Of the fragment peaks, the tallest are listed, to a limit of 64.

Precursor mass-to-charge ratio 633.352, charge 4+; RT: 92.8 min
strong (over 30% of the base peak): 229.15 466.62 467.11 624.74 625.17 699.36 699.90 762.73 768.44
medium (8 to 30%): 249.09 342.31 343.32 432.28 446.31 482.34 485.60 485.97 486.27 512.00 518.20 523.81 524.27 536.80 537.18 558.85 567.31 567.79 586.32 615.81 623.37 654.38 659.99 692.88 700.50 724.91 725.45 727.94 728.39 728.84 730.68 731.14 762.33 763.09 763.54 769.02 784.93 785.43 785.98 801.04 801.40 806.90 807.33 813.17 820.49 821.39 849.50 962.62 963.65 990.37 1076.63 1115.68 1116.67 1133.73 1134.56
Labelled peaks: 699.36 = y12++, 466.62 = y12+++, 728.39 = y13++, 784.93 = y14++, 820.49 = y15++, 659.99 = y18+++, 768.44 = y21+++, 229.15 = b2, 342.31 = b3, 446.31 = b8++, 962.62 = b9, 1076.63 = b10, 1133.73 = b11, 567.31 = b11++, 615.81 = b12++
Interpretation: IDILVHSLANGPEVTRPLLETSR (99%)
Protein: Enoyl-[acyl-carrier-protein] reductase (NADH) (AB1Y20_005054, A0AB34J283); Organism: Prymnesium parvum

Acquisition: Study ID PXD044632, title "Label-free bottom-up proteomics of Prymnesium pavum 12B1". This one is from Prymnesium parvum. Experimental condition: strain: 12B1; material: lyophilized cell pellet; extract: tryptic peptides (urea/SDS lysate). Digestion enzyme: trypsin. Mass spectrometer: Orbitrap Fusion. Fragmentation method: CID. Expect fragment mass errors of up to 0.5 m/z.